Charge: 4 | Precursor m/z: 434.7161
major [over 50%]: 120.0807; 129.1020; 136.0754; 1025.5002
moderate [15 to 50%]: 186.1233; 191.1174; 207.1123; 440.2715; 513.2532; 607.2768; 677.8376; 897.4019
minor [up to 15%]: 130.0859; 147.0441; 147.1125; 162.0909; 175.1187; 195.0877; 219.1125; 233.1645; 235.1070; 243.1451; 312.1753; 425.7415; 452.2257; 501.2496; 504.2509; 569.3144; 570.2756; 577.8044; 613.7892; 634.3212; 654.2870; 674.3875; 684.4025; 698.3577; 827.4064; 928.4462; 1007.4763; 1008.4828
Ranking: {"YAFSGGKPTEEEHRK": "99%"}
Elemental formula: C76H114N22O25 | Calculated mass: 1734.8325 Da | Bonds covered: 10 of 14 | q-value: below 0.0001 | Observed mass: 1734.835 Da | Residues whose order the peaks leave open: Y1-A2, G5-K7, H13-R14
Annotation: y1 at 147.1125, y3 at 440.2715, y4 at 569.3144, y5 at 698.3577, y6 at 827.4064, y7 at 928.4462, y8 at 1025.5002, y8^2 at 513.2532, y11^2 at 634.3212, y12^2 at 677.8376, y12^3 at 452.2257, y13^3 at 501.2496, b2 at 235.1070, y1-H2O at 129.1020, y1-NH3 at 130.0859, y8-H2O^2 at 504.2509, a2 at 207.1123, int(GK) at 186.1233, int(AF-CO) at 191.1174, int(AF) at 219.1125, int(GGK) at 243.1451, F immonium at 120.0807, Y immonium at 136.0754

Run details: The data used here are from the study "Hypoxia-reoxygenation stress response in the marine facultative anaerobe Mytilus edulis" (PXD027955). Sample origin: Mytilus edulis. Proteolysis: trypsin. Acquisition instrument: Q Exactive.